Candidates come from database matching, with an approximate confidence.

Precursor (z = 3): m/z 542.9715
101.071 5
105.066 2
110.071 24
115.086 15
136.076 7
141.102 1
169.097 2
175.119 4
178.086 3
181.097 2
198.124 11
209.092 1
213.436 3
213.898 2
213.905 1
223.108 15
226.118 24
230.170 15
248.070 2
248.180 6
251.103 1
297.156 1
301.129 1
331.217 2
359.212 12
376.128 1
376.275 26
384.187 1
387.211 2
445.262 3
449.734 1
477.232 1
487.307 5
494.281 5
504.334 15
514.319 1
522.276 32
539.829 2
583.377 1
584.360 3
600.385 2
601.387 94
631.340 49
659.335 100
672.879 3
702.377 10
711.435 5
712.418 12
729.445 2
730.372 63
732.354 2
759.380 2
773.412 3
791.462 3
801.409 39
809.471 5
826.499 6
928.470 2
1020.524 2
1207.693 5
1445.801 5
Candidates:
  [TMT6plex]-EYHAAPQPQK[TMT6plex] - 0.99
PTMs: a TMT 6/10/11-plex tag on the N-terminus and a TMT 6/10/11-plex tag on K10
Theoretical neutral mass: 1625.8931 Da
Error: -0.3 ppm
Matched intensity: 86%
Backbone bonds with an ion: 9 of 9
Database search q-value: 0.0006
Organism: Homo sapiens
Order not shown by the fragments: none
Assignments: 101.07 (imm Q) | 110.07 (imm H) | 136.08 (imm Y) | 141.10 (internal AP-CO) | 169.10 (internal AP) | 198.12 (internal PQ-CO) | 226.12 (internal PQ) | 230.17 (cleaved tag) | 297.16 (internal APQ) | 301.13 (internal YH) | 331.22 (a1) | 359.21 (b1) | 376.28 (y1) | 449.73 (b6++) | 487.31 (y2-NH3) | 494.28 (a2) | 504.33 (y2) | 522.28 (b2) | 583.38 (y3-H2O) | 584.36 (y3-NH3) | 601.39 (y3) | 631.34 (a3) | 659.34 (b3) | 702.38 (a4) | 711.44 (y4-H2O) | 712.42 (y4-NH3) | 729.45 (y4) | 730.37 (b4) | 773.41 (a5) | 801.41 (b5) | 809.47 (y5-NH3) | 826.50 (y5)

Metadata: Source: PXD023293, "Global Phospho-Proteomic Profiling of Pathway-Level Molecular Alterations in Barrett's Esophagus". In terms of species, the sample is from Homo sapiens. Recorded for this sample: material: esophageal biopsy; multiplexed: Barrett's esophagus, paired adjacent normal and non-Barrett's control biopsies. enzyme=trypsin. Which instrument? Q Exactive HF-X. Where isotope peaks gave a fragment's charge, it was converted to its singly charged m/z.